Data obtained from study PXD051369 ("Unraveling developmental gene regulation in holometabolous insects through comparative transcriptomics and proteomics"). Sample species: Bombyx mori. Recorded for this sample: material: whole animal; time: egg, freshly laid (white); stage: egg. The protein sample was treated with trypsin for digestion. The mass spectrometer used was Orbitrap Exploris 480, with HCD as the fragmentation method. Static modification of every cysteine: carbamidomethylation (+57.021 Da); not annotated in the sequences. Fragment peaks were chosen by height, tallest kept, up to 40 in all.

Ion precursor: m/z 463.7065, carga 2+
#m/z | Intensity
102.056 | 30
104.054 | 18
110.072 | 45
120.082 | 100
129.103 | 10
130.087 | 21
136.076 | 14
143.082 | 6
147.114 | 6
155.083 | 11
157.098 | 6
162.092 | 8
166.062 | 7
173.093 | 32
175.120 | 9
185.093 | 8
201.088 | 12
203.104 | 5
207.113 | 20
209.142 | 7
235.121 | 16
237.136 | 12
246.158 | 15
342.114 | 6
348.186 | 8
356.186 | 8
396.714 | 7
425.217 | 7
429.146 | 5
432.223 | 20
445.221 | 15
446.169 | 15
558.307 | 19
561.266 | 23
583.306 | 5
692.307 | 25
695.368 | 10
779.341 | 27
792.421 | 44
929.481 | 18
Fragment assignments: y1 (175.120); y2 (246.158); y4 (432.223); y5 (561.266); y6 (692.307); y7 (779.341); a2 (207.113); E immonium (102.056); M immonium (104.054); F immonium (120.082)
ID: FSMEGEAR - near certain, 99%
Modifications: none
Elemental formula: C38H59N11O14S
Precursor error: +2.2 ppm
Cleavages seen: 6 of 7
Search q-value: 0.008
Precursor neutral mass: 925.398 Da
Order taken from the database: G5-E6